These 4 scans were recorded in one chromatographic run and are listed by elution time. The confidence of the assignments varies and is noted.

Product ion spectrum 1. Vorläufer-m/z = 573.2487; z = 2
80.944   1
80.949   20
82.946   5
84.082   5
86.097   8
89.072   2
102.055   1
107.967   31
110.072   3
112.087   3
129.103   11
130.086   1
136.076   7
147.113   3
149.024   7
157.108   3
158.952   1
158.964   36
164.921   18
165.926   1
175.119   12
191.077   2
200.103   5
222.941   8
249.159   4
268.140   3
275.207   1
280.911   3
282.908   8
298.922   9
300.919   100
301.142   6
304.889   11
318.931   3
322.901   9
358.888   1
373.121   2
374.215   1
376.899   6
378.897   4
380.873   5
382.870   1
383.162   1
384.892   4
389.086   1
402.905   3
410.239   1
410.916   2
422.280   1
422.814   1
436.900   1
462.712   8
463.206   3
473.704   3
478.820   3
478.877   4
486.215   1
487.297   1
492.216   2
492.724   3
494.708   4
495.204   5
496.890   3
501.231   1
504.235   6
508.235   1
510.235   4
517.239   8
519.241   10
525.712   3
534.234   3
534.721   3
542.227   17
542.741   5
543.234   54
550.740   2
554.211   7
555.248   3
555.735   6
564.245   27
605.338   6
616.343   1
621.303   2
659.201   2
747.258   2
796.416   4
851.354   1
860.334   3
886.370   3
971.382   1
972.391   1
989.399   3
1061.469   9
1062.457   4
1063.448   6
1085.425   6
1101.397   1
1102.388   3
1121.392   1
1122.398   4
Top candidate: no confident match

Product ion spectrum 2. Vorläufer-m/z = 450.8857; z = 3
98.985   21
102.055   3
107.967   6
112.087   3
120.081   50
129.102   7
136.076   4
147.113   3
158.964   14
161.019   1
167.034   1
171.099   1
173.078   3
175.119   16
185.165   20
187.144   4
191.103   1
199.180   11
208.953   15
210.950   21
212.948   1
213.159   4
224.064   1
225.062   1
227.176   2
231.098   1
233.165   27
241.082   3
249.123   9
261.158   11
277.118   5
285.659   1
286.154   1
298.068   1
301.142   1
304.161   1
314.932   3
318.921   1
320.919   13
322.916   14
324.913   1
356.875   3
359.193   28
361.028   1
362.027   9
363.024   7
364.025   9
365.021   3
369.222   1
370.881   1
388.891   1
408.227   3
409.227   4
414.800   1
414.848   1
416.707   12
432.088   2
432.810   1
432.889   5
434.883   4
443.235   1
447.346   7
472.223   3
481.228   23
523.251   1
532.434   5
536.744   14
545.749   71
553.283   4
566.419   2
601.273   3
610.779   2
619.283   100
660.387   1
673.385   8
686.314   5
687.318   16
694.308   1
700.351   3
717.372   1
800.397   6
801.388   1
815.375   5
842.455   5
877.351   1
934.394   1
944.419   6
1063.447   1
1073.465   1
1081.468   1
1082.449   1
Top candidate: IFEEDFQRE[Dehydrated]R (0.50)
Marked peaks:
175.119,y1
286.154,y2
285.659,y4^2
717.372,y5
359.193,y5^2
416.707,y6^2
481.228,y7^2
545.749,y8^2
619.283,y9^2
261.158,b2
553.283,y4-17
700.351,y5-17
815.375,y6-17
944.419,y7-17
472.223,y7-18^2
1073.465,y8-17
536.744,y8-18^2
233.165,a2
249.123,FE-28 internal
277.118,FE internal
102.055,E immonium
112.087,R-17 immonium
120.081,F immonium

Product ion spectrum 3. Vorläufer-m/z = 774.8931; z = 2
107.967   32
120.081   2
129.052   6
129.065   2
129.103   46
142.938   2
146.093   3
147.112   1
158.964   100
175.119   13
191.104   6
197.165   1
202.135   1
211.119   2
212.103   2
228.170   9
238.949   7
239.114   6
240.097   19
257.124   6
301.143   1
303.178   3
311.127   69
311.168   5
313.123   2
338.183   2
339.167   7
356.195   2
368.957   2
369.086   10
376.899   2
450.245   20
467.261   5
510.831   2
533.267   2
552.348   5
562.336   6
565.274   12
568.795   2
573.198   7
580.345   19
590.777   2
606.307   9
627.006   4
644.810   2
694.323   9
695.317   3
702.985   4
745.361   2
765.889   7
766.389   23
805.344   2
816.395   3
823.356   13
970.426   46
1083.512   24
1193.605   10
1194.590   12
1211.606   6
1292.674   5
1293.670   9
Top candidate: unidentified

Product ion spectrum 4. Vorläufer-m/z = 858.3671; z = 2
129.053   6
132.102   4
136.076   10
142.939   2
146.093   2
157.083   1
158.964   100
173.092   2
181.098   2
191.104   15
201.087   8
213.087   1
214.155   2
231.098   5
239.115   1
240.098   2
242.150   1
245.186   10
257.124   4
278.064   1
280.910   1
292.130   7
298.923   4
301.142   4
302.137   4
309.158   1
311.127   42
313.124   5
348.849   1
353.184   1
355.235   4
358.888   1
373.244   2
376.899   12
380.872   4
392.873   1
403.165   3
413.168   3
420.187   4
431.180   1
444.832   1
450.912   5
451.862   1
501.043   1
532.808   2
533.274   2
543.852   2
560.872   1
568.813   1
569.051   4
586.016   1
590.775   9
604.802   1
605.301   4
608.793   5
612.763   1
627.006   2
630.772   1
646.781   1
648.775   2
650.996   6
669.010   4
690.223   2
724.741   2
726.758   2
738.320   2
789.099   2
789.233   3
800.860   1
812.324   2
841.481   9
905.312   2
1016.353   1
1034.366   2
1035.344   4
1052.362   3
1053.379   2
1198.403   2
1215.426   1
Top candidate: AETEC[+45.9877]QNTEYQQLL (0.90)
Protein's organism: Homo sapiens
Marked peaks:
132.102,y1
245.186,y2
373.244,y3
201.087,b2
302.137,b3
431.180,b4
1052.362,b9
1215.426,b10
355.235,y3-18
413.168,b4-18
690.223,b6-18
905.312,b8-18
1034.366,b9-18
1035.344,b9-17
1198.403,b10-17
173.092,a2
136.076,Y immonium

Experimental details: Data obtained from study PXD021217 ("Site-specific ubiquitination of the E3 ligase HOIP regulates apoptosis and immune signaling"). Taxonomy: Homo sapiens. Recorded for this sample: strain: HEK293T; material: cells; extract: GST-linear TUBE pulldown, in-gel tryptic digest. The proteins underwent trypsin digestion. Acquired on Q Exactive with HCD.